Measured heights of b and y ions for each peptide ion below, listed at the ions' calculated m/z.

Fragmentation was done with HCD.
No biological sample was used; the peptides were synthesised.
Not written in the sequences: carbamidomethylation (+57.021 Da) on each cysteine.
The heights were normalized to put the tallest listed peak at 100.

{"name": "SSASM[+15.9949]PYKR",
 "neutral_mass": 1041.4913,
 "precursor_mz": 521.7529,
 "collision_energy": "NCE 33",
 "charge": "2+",
 "masses": [175.07, 175.12, 246.11, 303.21, 333.14, 399.20, 434.72, 478.24, 563.33, 710.37, 797.40, 868.43],
 "heights": [16, 64, 8, 8, 11, 20, 34, 13, 100, 11, 31, 21],
 "label": ["b(2)", "y(1)", "b(3)", "y(2)", "b(4)", "y(6)(2+)", "y(7)(2+)", "y(8)(2+)", "y(4)", "y(5)", "y(6)", "y(7)"]}

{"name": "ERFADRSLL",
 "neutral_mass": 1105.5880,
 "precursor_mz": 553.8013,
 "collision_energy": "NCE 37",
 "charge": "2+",
 "masses": [132.10, 245.19, 286.15, 388.20, 431.71, 488.25, 488.32, 489.28, 504.26, 603.35, 619.28, 674.38, 821.45],
 "heights": [22, 10, 22, 43, 25, 35, 48, 83, 10, 22, 62, 48, 100],
 "label": ["y(1)", "y(2)", "b(2)", "b(6)(2+)", "b(7)(2+)", "b(8)(2+)", "y(4)", "y(8)(2+)", "b(4)", "y(5)", "b(5)", "y(6)", "y(7)"]}

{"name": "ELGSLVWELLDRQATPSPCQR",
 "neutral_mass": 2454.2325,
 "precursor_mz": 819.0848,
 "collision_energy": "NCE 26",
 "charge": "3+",
 "masses": [175.12, 243.13, 372.68, 560.26, 599.34, 600.80, 658.31, 714.85, 744.35, 771.40, 835.92, 845.39, 928.96, 978.49, 1027.55, 1035.03, 1078.55, 1107.06],
 "heights": [10, 15, 10, 5, 5, 10, 15, 15, 50, 20, 25, 15, 100, 50, 10, 15, 10, 50],
 "label": ["y(1)", "b(2)", "y(6)(2+)", "y(4)", "b(6)", "y(10)(2+)", "y(11)(2+)", "y(12)(2+)", "y(6)", "y(13)(2+)", "y(14)(2+)", "y(7)", "y(15)(2+)", "y(16)(2+)", "b(9)", "y(17)(2+)", "y(18)(2+)", "y(19)(2+)"]}

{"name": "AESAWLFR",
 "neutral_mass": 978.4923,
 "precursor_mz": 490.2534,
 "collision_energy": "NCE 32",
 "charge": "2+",
 "masses": [175.12, 201.09, 288.12, 311.18, 322.19, 435.27, 621.35, 692.39, 779.42, 908.46],
 "heights": [15, 43, 9, 4, 18, 32, 52, 23, 100, 3],
 "label": ["y(1)", "b(2)", "b(3)", "y(4)(2+)", "y(2)", "y(3)", "y(4)", "y(5)", "y(6)", "y(7)"]}

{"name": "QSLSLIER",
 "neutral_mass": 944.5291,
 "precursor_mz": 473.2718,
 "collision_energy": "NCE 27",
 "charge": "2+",
 "masses": [175.12, 216.10, 265.67, 304.16, 309.18, 329.18, 365.73, 417.25, 530.33, 617.36, 730.45, 817.48],
 "heights": [19, 13, 2, 33, 3, 6, 4, 80, 53, 100, 45, 18],
 "label": ["y(1)", "b(2)", "y(4)(2+)", "y(2)", "y(5)(2+)", "b(3)", "y(6)(2+)", "y(3)", "y(4)", "y(5)", "y(6)", "y(7)"]}

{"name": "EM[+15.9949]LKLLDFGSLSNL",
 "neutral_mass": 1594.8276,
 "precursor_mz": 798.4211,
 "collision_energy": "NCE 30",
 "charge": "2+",
 "masses": [132.10, 246.14, 277.09, 333.18, 390.17, 446.26, 503.77, 533.29, 575.79, 631.35, 675.85, 744.43, 859.46, 1006.53, 1063.55, 1150.58, 1263.67, 1350.70],
 "heights": [47, 100, 34, 44, 25, 15, 20, 15, 47, 37, 14, 45, 40, 23, 16, 39, 16, 19],
 "label": ["y(1)", "y(2)", "b(2)", "y(3)", "b(3)", "y(4)", "b(8)(2+)", "y(5)", "b(10)(2+)", "b(5)", "b(12)(2+)", "b(6)", "b(7)", "b(8)", "b(9)", "b(10)", "b(11)", "b(12)"]}

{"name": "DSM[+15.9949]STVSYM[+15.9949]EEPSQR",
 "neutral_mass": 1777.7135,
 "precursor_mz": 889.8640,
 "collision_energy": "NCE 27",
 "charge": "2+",
 "masses": [175.12, 203.07, 303.18, 350.10, 390.21, 437.13, 487.26, 538.18, 616.30, 637.25, 724.28, 745.35, 788.83, 887.35, 892.38, 1034.38, 1055.45, 1142.48, 1163.42, 1241.55, 1292.47, 1342.59, 1429.63],
 "heights": [4, 1, 2, 13, 3, 6, 70, 6, 14, 6, 4, 15, 3, 1, 23, 2, 25, 100, 2, 34, 4, 13, 16],
 "label": ["y(1)", "b(2)", "y(2)", "b(3)", "y(3)", "b(4)", "y(4)", "b(5)", "y(5)", "b(6)", "b(7)", "y(6)", "y(13)(2+)", "b(8)", "y(7)", "b(9)", "y(8)", "y(9)", "b(10)", "y(10)", "b(11)", "y(11)", "y(12)"]}

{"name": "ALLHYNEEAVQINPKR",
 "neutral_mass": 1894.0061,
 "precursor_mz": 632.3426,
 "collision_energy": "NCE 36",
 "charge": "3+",
 "masses": [175.12, 185.13, 200.64, 314.20, 378.23, 400.27, 421.21, 427.76, 435.27, 485.74, 514.31, 521.25, 598.33, 627.39, 712.38, 755.45, 799.41, 841.42, 854.52, 925.56, 970.46, 1041.50, 1054.60, 1140.57, 1268.63, 1297.69],
 "heights": [39, 13, 4, 3, 4, 62, 3, 9, 23, 14, 71, 8, 18, 92, 17, 100, 4, 42, 34, 19, 52, 71, 4, 17, 7, 4],
 "label": ["y(1)", "b(2)", "y(3)(2+)", "y(5)(2+)", "y(6)(2+)", "y(3)", "b(7)(2+)", "y(7)(2+)", "b(4)", "b(8)(2+)", "y(4)", "b(9)(2+)", "b(5)", "y(5)", "b(6)", "y(6)", "y(13)(2+)", "b(7)", "y(7)", "y(8)", "b(8)", "b(9)", "y(9)", "b(10)", "b(11)", "y(11)"]}

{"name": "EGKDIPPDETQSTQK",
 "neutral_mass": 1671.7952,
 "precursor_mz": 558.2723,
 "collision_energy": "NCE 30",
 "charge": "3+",
 "masses": [147.11, 275.17, 296.16, 315.17, 320.67, 346.68, 376.22, 430.19, 463.25, 491.23, 517.24, 543.28, 565.77, 591.31, 622.31, 640.33, 692.36, 821.40, 852.41, 936.43, 981.45, 1033.48, 1082.50],
 "heights": [12, 8, 1, 1, 12, 10, 12, 15, 46, 5, 29, 83, 100, 35, 33, 20, 55, 38, 11, 50, 8, 64, 1],
 "label": ["y(1)", "y(2)", "y(5)(2+)", "b(3)", "b(6)(2+)", "y(6)(2+)", "y(3)", "b(4)", "y(4)", "b(9)(2+)", "y(9)(2+)", "b(5)", "y(10)(2+)", "y(5)", "y(11)(2+)", "b(6)", "y(6)", "y(7)", "b(8)", "y(8)", "b(9)", "y(9)", "b(10)"]}

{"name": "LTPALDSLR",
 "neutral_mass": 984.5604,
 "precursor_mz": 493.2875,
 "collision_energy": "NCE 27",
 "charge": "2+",
 "masses": [215.14, 375.24, 386.22, 436.75, 490.26, 603.35, 674.38, 771.44],
 "heights": [9, 2, 100, 2, 3, 8, 6, 26],
 "label": ["b(2)", "y(3)", "y(7)(2+)", "y(8)(2+)", "y(4)", "y(5)", "y(6)", "y(7)"]}

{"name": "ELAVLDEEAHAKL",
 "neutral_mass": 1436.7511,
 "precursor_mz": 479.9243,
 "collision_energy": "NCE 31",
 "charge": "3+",
 "masses": [132.10, 243.13, 260.20, 270.17, 314.17, 331.23, 334.69, 399.21, 413.24, 456.72, 468.29, 513.27, 526.32, 539.33, 562.80, 598.32, 668.37, 797.42, 912.44, 1025.53],
 "heights": [12, 19, 13, 1, 6, 14, 2, 10, 2, 50, 15, 100, 1, 18, 18, 11, 15, 27, 56, 25],
 "label": ["y(1)", "b(2)", "y(2)", "y(5)(2+)", "b(3)", "y(3)", "y(6)(2+)", "y(7)(2+)", "b(4)", "y(8)(2+)", "y(4)", "y(9)(2+)", "b(5)", "y(5)", "y(10)(2+)", "y(11)(2+)", "y(6)", "y(7)", "y(8)", "y(9)"]}

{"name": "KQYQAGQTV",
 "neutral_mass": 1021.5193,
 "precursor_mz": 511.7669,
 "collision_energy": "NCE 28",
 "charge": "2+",
 "masses": [118.09, 219.13, 257.16, 274.64, 310.16, 338.67, 347.19, 402.70, 404.21, 420.22, 453.23, 475.25, 548.28, 603.31, 619.32, 676.34, 766.37, 804.40, 905.45],
 "heights": [29, 100, 10, 3, 5, 9, 17, 8, 2, 16, 38, 6, 21, 7, 41, 35, 4, 92, 32],
 "label": ["y(1)", "y(2)", "b(2)", "b(4)(2+)", "b(5)(2+)", "b(6)(2+)", "y(3)", "b(7)(2+)", "y(4)", "b(3)", "b(8)(2+)", "y(5)", "b(4)", "y(6)", "b(5)", "b(6)", "y(7)", "b(7)", "b(8)"]}

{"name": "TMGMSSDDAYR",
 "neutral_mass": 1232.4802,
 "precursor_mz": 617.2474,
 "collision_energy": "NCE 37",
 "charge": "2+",
 "masses": [175.12, 233.10, 290.12, 338.18, 409.22, 524.25, 639.27, 726.31, 813.34, 944.38, 1001.40, 1132.44],
 "heights": [19, 28, 40, 4, 38, 32, 8, 20, 52, 14, 100, 4],
 "label": ["y(1)", "b(2)", "b(3)", "y(2)", "y(3)", "y(4)", "y(5)", "y(6)", "y(7)", "y(8)", "y(9)", "y(10)"]}

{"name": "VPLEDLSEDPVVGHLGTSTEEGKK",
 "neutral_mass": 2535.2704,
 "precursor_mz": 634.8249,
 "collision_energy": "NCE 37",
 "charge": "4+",
 "masses": [147.11, 197.13, 275.21, 310.21, 332.23, 346.18, 389.70, 439.26, 448.24, 461.27, 513.61, 525.28, 554.28, 590.31, 593.81, 622.32, 667.37, 671.85, 691.36, 721.39, 754.40, 769.91, 778.39, 827.43, 829.43, 879.44, 883.44, 935.46, 936.46, 998.47, 1049.55, 1186.61, 1243.63, 1342.70],
 "heights": [28, 72, 10, 10, 33, 4, 2, 24, 2, 27, 28, 4, 60, 14, 33, 49, 44, 79, 15, 37, 17, 80, 22, 10, 2, 18, 18, 4, 100, 59, 49, 10, 23, 11],
 "label": ["y(1)", "b(2)", "y(2)", "b(3)", "y(3)", "y(6)(2+)", "y(7)(2+)", "b(4)", "y(13)(3+)", "y(4)", "y(15)(3+)", "y(10)(2+)", "b(5)", "y(5)", "y(11)(2+)", "y(12)(2+)", "b(6)", "y(13)(2+)", "y(6)", "y(14)(2+)", "b(7)", "y(15)(2+)", "y(7)", "y(16)(2+)", "b(16)(2+)", "y(8)", "b(8)", "y(18)(2+)", "y(9)", "b(9)", "y(10)", "y(11)", "y(12)", "y(13)"]}